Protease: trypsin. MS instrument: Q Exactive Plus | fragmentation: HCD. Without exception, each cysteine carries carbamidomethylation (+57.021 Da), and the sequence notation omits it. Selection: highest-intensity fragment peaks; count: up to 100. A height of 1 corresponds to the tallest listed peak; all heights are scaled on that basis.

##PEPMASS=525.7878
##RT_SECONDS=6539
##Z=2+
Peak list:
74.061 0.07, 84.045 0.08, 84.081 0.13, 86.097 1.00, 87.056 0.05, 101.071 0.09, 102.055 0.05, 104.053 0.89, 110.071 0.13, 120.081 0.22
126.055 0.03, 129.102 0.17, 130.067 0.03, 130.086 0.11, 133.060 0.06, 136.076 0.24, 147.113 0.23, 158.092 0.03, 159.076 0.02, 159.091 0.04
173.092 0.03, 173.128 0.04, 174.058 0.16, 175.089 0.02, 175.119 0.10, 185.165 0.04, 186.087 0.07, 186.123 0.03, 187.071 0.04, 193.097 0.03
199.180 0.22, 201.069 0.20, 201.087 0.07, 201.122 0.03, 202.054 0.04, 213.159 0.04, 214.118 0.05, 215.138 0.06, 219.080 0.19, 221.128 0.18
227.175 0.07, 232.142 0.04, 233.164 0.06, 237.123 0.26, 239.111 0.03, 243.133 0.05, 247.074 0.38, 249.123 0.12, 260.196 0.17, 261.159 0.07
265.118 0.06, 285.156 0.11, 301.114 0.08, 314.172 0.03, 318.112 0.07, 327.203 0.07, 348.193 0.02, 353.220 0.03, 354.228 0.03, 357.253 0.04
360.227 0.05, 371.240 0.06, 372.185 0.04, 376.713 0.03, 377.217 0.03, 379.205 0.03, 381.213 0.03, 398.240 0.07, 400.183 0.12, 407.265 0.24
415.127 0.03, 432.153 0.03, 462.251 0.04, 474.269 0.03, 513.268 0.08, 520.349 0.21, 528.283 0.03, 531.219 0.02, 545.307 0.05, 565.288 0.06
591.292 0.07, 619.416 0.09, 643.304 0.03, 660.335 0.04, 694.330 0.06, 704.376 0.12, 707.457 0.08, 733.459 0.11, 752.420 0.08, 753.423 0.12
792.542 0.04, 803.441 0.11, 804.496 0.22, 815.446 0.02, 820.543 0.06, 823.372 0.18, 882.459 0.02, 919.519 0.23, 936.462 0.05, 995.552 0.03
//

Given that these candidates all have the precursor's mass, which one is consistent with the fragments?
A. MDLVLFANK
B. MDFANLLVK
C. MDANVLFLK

(C)
Matching b and y ions: 5 for A, 4 for B and 12 for C.

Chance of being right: 0.99
Labelled peaks:
147.113 → y1
260.196 → y2
407.265 → y3
520.349 → y4
619.416 → y5
733.459 → y6
804.496 → y7
919.519 → y8
247.074 → b2
318.112 → b3
432.153 → b4
531.219 → b5
129.102 → y1-H2O
130.086 → y1-NH3
415.127 → b4-NH3
219.080 → a2
158.092 → int(AN-CO)
159.076 → int(DA-CO)
185.165 → int(VL-CO)
186.087 → int(AN)
186.123 → int(NV-CO)
187.071 → int(DA)
213.159 → int(VL)
214.118 → int(NV)
233.164 → int(LF-CO)
261.159 → int(LF)
285.156 → int(ANV)
301.114 → int(DAN)
327.203 → int(NVL)
360.227 → int(VLF)
398.240 → int(ANVL)
400.183 → int(DANV)
474.269 → int(NVLF)
84.081 → imm. K-NH3
86.097 → imm. L/I
87.056 → imm. N
104.053 → imm. M
120.081 → imm. F